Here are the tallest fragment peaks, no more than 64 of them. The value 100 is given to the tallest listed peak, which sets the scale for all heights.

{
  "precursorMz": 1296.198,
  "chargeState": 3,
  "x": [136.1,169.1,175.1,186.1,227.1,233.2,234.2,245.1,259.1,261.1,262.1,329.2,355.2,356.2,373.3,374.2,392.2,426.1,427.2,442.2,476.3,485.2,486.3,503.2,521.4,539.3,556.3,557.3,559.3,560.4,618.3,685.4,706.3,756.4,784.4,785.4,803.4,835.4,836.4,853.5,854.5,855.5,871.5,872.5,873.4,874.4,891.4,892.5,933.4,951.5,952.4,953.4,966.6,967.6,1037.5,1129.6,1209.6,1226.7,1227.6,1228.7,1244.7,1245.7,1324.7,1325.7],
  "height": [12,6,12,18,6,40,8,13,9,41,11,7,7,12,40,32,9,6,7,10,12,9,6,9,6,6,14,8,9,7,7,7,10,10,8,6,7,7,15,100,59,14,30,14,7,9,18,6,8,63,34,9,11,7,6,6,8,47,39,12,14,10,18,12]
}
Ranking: not identified
Precursor neutral mass: 3885.572 Da

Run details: This one is from Mus musculus. The instrument in this experiment was Orbitrap Fusion Lumos. Fragment tolerance: 0.5 m/z.